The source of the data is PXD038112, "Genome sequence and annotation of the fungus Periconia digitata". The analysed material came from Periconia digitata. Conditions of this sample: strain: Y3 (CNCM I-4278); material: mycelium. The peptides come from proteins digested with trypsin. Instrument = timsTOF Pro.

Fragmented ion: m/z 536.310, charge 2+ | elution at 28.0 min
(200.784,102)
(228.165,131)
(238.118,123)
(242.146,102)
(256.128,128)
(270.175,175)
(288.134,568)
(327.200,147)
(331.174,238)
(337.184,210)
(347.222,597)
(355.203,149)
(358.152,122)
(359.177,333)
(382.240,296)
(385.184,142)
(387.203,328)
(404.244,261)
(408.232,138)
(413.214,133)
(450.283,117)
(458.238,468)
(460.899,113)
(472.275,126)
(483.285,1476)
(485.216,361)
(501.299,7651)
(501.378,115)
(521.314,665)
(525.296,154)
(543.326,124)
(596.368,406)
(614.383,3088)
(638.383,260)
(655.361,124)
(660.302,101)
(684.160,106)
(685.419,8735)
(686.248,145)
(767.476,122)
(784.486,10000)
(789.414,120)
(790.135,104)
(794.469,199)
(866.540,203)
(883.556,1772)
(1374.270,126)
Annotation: 784.486 (y8), 685.419 (y7), 501.299 (y5), 614.383 (y6), 883.556 (y9), 483.285 (y5-H2O), 347.222 (y3), 288.134 (b3), 458.238 (b5), 596.368 (y6-H2O), 387.203 (b4), 404.244 (y4), 256.128 (internal PGT), 238.118 (internal PGT-H2O), 242.146 (y5-H2O²⁺)
Sequence: GMVVAIPGTVK, probability 0.99
Mods: none; Formula: C48H86N12O13S; Theoretical neutral mass: 1070.6158 Da; Explained intensity: 86%; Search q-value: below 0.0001; Protein's organism: Periconia digitata